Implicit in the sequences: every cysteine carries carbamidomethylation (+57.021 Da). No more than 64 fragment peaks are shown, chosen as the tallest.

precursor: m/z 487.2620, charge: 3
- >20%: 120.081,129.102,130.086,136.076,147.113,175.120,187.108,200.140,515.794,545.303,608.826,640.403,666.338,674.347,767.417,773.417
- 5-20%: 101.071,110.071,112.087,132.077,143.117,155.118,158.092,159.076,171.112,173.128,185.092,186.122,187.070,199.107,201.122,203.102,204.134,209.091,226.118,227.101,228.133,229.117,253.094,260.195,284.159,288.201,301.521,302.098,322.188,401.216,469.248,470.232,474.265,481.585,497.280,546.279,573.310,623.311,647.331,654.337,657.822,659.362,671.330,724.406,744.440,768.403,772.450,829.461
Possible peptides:
1) KDADFVLNRPER (confidence 99%)
PTMs: none | Elemental formula: C63H102N20O20 | Matched intensity: 40% | Bond coverage: 6 of 11 | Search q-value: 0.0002 | Species: Streptomyces peucetius | Observed mass: 1458.764 Da | Order not shown by the fragments: F5-R9, P10-E11
Fragment assignments: 112.09 = imm. R-NH3; 120.08 = imm. F; 158.09 = y1-NH3; 175.12 = y1; 226.12 = b2-H2O; 227.10 = b2-NH3; 302.10 = internal DAD; 401.22 = y3; 481.59 = parent-NH3³⁺; 515.79 = y8²⁺; 573.31 = y9²⁺; 608.83 = y10²⁺; 654.34 = y5-NH3; 657.82 = y11-NH3²⁺; 666.34 = y11²⁺; 767.42 = y6-NH3

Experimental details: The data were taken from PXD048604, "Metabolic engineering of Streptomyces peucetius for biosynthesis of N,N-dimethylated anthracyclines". The sample derives from Streptomyces peucetius subsp. caesius. The peptides come from proteins digested with trypsin. Setup: Q Exactive HF, HCD.